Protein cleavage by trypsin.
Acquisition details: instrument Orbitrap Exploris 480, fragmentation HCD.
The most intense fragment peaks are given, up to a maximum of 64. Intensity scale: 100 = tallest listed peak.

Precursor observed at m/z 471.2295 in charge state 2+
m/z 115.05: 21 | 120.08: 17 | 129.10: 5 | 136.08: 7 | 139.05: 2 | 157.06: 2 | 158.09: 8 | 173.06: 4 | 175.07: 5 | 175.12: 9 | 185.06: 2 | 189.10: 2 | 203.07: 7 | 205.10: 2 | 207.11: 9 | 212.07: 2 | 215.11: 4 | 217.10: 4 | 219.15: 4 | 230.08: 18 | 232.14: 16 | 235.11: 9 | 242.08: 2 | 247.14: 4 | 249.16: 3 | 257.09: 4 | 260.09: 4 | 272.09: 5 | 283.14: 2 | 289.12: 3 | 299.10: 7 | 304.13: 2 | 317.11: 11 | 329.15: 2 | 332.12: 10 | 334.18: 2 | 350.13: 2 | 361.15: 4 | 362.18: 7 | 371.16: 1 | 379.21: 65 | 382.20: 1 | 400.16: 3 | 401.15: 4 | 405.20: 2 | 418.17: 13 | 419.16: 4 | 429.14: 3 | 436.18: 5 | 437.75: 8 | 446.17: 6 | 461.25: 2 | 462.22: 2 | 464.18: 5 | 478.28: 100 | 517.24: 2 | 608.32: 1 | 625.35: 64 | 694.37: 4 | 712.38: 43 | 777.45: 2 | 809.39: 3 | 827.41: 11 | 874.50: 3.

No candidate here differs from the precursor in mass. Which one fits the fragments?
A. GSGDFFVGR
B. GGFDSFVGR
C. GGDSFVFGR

Option C. Matched b and y ions stand at 6 for A, 6 for B and 11 for C.

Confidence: 0.99
Assigned peaks: 175.12 is y1 +R; 232.14 is y2 +G; 379.21 is y3 +F; 478.28 is y4 +V; 625.35 is y5 +F; 712.38 is y6 +S; 827.41 is y7 +D; 115.05 is b2 +GG; 230.08 is b3 +D; 317.11 is b4 +S; 464.18 is b5 +F; 158.09 is y1-NH3; 215.11 is y2-NH3; 362.18 is y3-NH3; 461.25 is y4-NH3; 608.32 is y5-NH3; 694.37 is y6-H2O; 809.39 is y7-H2O; 405.20 is y7-H2O^2; 212.07 is b3-H2O; 299.10 is b4-H2O; 446.17 is b5-H2O; 289.12 is a4; 436.18 is a5; 462.22 is precursor-H2O^2; 173.06 is GD internal; 175.07 is DS-CO internal; 185.06 is DS-H2O internal; 203.07 is DS internal; 205.10 is FG internal; 207.11 is SF-CO internal; 217.10 is SF-H2O internal; 219.15 is FV-CO internal; 235.11 is SF internal; 242.08 is GDS-H2O internal; 247.14 is FV internal; 260.09 is GDS internal; 332.12 is DSF-H2O internal; 334.18 is SFV internal; 350.13 is DSF internal; 120.08 is imm. F